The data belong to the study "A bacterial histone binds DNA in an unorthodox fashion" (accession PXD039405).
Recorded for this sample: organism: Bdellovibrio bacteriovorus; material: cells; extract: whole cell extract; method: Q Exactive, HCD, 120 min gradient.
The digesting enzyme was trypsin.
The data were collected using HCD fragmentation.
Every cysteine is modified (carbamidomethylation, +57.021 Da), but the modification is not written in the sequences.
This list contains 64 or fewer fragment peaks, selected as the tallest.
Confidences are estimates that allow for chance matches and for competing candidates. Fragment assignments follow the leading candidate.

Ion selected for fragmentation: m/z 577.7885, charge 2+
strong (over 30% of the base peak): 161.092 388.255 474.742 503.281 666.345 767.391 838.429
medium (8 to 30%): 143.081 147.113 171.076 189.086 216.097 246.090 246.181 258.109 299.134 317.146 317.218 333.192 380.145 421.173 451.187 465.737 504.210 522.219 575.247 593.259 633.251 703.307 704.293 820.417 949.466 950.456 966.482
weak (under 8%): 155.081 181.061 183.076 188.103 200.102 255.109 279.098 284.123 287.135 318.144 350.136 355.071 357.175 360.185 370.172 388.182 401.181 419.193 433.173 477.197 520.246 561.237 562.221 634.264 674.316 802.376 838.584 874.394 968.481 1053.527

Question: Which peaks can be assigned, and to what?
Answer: 143.081 = AA internal; 147.113 = y1; 161.092 = a2; 171.076 = b2-H2O; 188.103 = SQ-CO internal; 189.086 = b2; 200.102 = QA internal; 216.097 = SQ internal; 246.181 = y2; 258.109 = DAA internal; 279.098 = YD internal; 287.135 = SQA internal; 299.134 = b3-H2O; 317.146 = b3; 317.218 = y3; 350.136 = YDA internal; 357.175 = DAAV internal; 360.185 = a4; 370.172 = b4-H2O; 380.145 = TYD internal; 388.182 = b4; 388.255 = y4; 421.173 = YDAA internal; 474.742 = y9-H2O 2+; 503.281 = y5; 666.345 = y6; 767.391 = y7; 820.417 = y8-H2O; 838.429 = y8; 949.466 = y9-NH3; 966.482 = y9; 1053.527 = y10

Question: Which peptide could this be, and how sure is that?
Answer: TSQATYDAAVK
Certainty: 0.99
Other contenders: nothing close

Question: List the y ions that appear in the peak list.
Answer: y1, y2, y3, y4, y5, y6, y7, y8, y9 and y10.